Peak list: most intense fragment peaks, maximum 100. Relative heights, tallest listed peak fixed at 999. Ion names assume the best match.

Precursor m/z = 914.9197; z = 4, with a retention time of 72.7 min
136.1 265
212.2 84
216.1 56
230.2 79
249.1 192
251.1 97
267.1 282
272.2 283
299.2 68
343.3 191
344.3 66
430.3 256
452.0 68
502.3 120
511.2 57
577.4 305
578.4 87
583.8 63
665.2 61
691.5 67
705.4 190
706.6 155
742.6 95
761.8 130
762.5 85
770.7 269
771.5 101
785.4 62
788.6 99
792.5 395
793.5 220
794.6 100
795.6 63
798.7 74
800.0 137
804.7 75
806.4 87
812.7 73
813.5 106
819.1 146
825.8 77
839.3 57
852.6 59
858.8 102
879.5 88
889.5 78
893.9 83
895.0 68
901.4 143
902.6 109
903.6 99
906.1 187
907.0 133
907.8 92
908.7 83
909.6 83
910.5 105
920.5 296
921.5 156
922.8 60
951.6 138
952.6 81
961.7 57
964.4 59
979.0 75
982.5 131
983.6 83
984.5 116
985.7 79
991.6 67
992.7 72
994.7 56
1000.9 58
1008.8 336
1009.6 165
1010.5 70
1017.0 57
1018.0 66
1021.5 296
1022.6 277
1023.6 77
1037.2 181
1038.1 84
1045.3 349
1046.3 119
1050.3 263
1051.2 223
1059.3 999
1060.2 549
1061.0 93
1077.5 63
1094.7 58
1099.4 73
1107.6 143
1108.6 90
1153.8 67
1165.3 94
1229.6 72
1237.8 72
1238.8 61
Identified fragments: 272.2 (y2+), 343.3 (y3+), 430.3 (y4+), 577.4 (y5+), 705.4 (y6+), 792.5 (y7+), 920.5 (y8+), 1021.5 (y9+), 770.7 (y14++), 1008.8 (b19++), 1059.3 (b20++), 806.4 (b23+++), 1165.3 (y21++ or b22++), 910.5 (parent-H2O++++), 136.1 (imm. Y), 578.4 (y5+ 13C), 793.5 (y7+ 13C)
Matches:
1. GP(ox)ANGFRGGYDGYRPSFSNTPNSGYTQSQFSAPR	55%
2. GPANGFRGGYDGYRP(ox)SFSNTPNSGYTQSQFSAPR	5%
3. anything else	40%
These differ only in where the modification sits.

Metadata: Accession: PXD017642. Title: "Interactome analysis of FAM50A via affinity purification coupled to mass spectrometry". The biological source of the sample is Homo sapiens. Sample conditions: strain: HEK-293T/17; material: cells, whole-cell extract; extract: streptavidin affinity purification, on-bead tryptic digest. Proteins were subjected to digestion with trypsin. Instrument = Orbitrap Fusion; fragmentation = HCD. Fragment tolerance: 0.5 m/z.